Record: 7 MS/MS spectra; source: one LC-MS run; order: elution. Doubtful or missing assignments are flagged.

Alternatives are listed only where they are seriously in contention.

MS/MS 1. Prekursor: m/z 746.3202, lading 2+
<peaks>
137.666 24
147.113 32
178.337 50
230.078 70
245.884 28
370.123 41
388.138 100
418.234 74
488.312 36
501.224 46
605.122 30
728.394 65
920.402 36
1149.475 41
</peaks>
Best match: DNLDNGSDENPSSK
Chance of being right: 0.90
PTMs: none; Chemical formula: C57H90N18O29; Theoretical neutral mass: 1490.6121 Da; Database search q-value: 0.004
Annotation: 147.11 (y1) | 230.08 (b2) | 418.23 (y4) | 920.40 (y9) | 1149.48 (y11)

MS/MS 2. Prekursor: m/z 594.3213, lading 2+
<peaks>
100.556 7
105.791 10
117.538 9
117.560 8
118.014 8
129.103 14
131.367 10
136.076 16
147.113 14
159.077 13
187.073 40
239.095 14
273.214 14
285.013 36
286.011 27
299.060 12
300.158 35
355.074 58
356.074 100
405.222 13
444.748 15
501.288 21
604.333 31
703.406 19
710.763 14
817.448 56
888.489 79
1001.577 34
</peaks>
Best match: GELANVEEAKK
Chance of being right: 0.99
PTMs: none; Chemical formula: C50H86N14O19; Theoretical neutral mass: 1186.6194 Da; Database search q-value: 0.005
Annotation: 129.10 (y1-H2O) | 147.11 (y1) | 159.08 (a2) | 187.07 (b2) | 300.16 (b3) | 444.75 (y8²⁺) | 501.29 (y9²⁺) | 604.33 (y5) | 703.41 (y6) | 817.45 (y7) | 888.49 (y8) | 1001.58 (y9)

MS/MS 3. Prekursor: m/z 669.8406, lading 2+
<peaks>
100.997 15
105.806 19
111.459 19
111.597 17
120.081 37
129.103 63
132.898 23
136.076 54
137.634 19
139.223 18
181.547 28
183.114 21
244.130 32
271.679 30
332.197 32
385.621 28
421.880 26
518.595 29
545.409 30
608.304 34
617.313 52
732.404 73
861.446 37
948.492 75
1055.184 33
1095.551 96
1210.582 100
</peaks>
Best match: KDFSQ(+0.98)SQLGTAR
Chance of being right: 0.90
PTMs: deamidation on Q5; Chemical formula: C56H91N17O21; Theoretical neutral mass: 1337.6575 Da; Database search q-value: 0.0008
Annotation: 120.08 (imm. F) | 244.13 (b2) | 732.40 (y7) | 861.45 (y8) | 948.49 (y9) | 1095.55 (y10) | 1210.58 (y11)

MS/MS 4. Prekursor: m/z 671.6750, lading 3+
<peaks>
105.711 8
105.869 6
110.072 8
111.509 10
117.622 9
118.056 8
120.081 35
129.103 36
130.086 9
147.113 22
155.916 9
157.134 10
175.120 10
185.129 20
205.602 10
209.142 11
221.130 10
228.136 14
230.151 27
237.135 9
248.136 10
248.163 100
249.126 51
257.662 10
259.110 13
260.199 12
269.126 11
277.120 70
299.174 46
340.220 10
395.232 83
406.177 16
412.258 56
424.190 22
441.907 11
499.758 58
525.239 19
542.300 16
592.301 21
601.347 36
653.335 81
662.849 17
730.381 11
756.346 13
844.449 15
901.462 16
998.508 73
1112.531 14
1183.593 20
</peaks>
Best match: IAGNNNFVANPGNQ(+0.98)PSNKR
Chance of being right: 0.75
Alternatives: IAGNNNFVANPGN(+0.98)QPSNKR (confidence 0.15)
Annotation, taking the likeliest candidate: 120.08 (imm. F) | 157.13 (a2) | 175.12 (y1) | 185.13 (b2) | 269.13 (NPG internal) | 499.76 (y9²⁺) | 592.30 (y11²⁺) | 601.35 (y5) | 730.38 (y6) | 901.46 (b9) | 998.51 (y9) | 1183.59 (y11)

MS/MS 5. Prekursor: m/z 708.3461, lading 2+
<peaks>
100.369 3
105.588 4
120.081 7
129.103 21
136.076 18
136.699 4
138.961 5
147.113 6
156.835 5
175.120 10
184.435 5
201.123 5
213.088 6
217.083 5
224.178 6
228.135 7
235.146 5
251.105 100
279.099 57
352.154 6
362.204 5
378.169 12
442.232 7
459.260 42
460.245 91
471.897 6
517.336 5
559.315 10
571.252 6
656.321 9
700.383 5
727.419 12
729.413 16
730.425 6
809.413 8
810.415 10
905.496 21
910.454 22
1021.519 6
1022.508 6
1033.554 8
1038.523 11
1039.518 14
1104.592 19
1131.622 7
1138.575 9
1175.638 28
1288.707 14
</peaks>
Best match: DYVQTSYVPSQ(+0.98)K
Chance of being right: 0.85
PTMs: deamidation on Q11; Chemical formula: C63H94N14O23; Theoretical neutral mass: 1414.6616 Da; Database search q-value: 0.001
Annotation: 129.10 (y1-H2O) | 136.08 (imm. Y) | 147.11 (y1) | 217.08 (SQ(+0.98) internal) | 228.14 (VQ internal) | 251.11 (a2) | 279.10 (b2) | 352.15 (TSY internal) | 378.17 (b3) | 442.23 (y4-H2O) | 460.25 (y4) | 559.32 (y5) | 809.41 (y7) | 910.45 (y8) | 1038.52 (y9) | 1039.52 (y9 iso1)

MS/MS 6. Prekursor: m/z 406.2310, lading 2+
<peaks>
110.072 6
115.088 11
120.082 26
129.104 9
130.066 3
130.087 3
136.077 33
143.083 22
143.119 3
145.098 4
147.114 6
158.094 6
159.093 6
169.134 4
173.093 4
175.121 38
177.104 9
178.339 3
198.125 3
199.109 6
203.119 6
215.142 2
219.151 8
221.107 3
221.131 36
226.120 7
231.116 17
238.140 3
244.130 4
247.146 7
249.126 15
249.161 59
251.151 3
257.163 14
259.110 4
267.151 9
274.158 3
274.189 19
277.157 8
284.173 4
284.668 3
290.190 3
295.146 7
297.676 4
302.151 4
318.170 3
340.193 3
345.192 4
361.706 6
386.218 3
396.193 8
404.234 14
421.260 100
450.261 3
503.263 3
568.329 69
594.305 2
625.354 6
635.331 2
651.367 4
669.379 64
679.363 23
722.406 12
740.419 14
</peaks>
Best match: AATFFVR
Chance of being right: 0.99
PTMs: none; Chemical formula: C39H58N10O9; Theoretical neutral mass: 810.4388 Da; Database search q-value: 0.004
Annotation: 115.09 (a2) | 120.08 (imm. F) | 143.08 (b2) | 145.10 (AT-CO internal) | 158.09 (y1-NH3) | 173.09 (AT internal) | 175.12 (y1) | 219.15 (FV-CO internal) | 221.13 (TF-CO internal) | 226.12 (b3-H2O) | 231.12 (TF-H2O internal) | 244.13 (b3) | 247.15 (FV internal) | 249.13 (TF internal) | 257.16 (y2-NH3) | 267.15 (FF-CO internal) | 274.19 (y2) | 284.67 (y4²⁺) | 295.15 (FF internal) | 361.71 (y6-H2O²⁺) | 396.19 (TFF internal) | 404.23 (y3-NH3) | 421.26 (y3) | 568.33 (y4) | 651.37 (y5-H2O) | 669.38 (y5) | 722.41 (y6-H2O) | 740.42 (y6)

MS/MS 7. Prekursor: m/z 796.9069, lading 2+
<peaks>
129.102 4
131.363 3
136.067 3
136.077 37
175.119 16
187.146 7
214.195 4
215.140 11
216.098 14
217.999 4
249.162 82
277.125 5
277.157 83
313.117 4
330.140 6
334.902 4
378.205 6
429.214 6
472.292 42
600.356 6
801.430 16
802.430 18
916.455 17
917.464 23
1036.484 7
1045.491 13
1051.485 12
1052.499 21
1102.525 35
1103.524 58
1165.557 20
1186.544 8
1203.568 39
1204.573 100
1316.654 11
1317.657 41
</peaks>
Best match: IYITGQ(+0.98)DSNQPSLR
Chance of being right: 0.99
PTMs: deamidation on Q6; Chemical formula: C68H109N19O25; Theoretical neutral mass: 1591.7842 Da; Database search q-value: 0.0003
Annotation: 136.08 (imm. Y) | 175.12 (y1) | 187.15 (IT-CO internal) | 215.14 (IT internal) | 249.16 (a2) | 277.16 (b2) | 378.21 (YIT internal) | 472.29 (y4) | 600.36 (y5) | 801.43 (y7) | 916.46 (y8) | 1045.49 (y9) | 1102.53 (y10) | 1186.54 (y11-NH3) | 1203.57 (y11) | 1316.65 (y12)

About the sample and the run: The protein sample was treated with trypsin for digestion. Spectra were acquired by HCD fragmentation; the instrument was Orbitrap Fusion Lumos.